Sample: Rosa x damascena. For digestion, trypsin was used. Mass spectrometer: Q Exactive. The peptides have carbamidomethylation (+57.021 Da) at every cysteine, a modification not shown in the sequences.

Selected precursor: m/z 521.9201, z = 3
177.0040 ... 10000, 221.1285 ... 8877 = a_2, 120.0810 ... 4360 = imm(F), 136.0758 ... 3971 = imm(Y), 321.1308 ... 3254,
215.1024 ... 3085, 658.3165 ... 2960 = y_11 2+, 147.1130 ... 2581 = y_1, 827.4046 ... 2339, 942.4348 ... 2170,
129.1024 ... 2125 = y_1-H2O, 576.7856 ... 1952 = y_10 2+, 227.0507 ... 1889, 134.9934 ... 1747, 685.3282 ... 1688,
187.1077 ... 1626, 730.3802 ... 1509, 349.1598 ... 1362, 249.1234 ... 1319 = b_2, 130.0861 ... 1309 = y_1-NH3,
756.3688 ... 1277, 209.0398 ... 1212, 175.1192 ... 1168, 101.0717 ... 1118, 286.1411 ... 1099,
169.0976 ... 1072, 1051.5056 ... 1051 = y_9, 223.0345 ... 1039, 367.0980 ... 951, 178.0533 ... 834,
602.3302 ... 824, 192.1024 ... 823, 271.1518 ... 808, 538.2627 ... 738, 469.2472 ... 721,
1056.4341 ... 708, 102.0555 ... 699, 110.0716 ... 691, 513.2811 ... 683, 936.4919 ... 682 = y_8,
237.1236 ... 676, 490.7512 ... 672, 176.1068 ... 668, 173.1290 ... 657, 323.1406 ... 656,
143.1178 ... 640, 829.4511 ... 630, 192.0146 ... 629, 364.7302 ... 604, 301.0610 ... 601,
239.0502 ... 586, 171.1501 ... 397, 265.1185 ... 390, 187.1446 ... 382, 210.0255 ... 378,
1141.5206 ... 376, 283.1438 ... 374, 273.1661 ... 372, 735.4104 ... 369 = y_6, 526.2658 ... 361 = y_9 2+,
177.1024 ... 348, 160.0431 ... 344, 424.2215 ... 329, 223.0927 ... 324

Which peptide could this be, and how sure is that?
TFYTDSNGRDFIK
Reliability: high, 99%
Other candidates: none found

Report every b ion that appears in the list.
b2.

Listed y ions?
y1, y6, y8, y9, y10 and y11.

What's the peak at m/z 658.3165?
m/z 658.3165: y_11 2+, the last 11 residues (YTDSNGRDFIK), charge 2+.

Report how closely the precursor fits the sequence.
By calculation the m/z is 521.9195, which means an error of +1.2 ppm.